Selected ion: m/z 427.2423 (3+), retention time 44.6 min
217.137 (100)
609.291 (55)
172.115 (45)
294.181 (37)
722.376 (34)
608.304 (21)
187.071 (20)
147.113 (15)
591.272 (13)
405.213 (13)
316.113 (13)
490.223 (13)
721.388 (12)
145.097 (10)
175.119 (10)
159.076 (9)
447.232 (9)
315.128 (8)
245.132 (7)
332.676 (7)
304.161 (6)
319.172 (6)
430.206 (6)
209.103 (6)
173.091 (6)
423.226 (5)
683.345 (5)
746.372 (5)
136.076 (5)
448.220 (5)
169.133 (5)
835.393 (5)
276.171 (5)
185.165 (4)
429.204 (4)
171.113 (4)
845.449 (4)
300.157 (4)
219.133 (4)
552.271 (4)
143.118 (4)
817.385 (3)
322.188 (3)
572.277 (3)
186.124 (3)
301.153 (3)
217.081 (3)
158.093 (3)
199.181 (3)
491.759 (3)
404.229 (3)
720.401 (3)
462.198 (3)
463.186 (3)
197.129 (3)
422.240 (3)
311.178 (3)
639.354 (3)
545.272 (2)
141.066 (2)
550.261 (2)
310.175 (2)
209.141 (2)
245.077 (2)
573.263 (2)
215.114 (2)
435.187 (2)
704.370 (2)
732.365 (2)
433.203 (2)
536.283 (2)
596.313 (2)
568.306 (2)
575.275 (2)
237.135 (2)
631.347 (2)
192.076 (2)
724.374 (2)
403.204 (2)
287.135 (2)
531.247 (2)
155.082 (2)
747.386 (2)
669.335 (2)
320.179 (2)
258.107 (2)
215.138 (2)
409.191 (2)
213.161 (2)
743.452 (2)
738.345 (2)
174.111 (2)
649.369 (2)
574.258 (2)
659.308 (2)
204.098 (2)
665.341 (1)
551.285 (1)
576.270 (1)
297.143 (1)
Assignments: 175.119 is y1, 319.172 is y3, 447.232 is y4, 631.347 is y6, 746.372 is y7, 845.449 is y8, 423.226 is y8^2, 491.759 is y9^2, 649.369 is b6, 720.401 is b7, 158.093 is y1-NH3, 215.114 is y2-NH3, 430.206 is y4-NH3, 199.181 is a2
Matches: {"ILAHVDALQSGR": "probable, 90%"}
Chemical formula: C55H94N18O17 | Precursor error: +0.5 ppm | Share of listed intensity explained: 9% | Backbone bonds with an ion: 8 of 11 | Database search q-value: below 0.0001 | Protein's organism: Cupriavidus metallidurans | Residues whose order the peaks leave open: I1-A3, S10-G11
Probable co-eluting peptide: FGKDPFTGEER (3+, m/z 428.21): 304.161 is y2, 433.203 is y3, 448.220 is b4, 490.223 is y4, 545.272 is b5, 591.272 is y5, 738.345 is y6, 835.393 is y7

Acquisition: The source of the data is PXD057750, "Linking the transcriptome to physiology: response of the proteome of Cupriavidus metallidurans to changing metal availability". The sample analysed here came from Cupriavidus metallidurans CH34. enzyme=trypsin. Instrument: Orbitrap Exploris 480; fragmentation: HCD.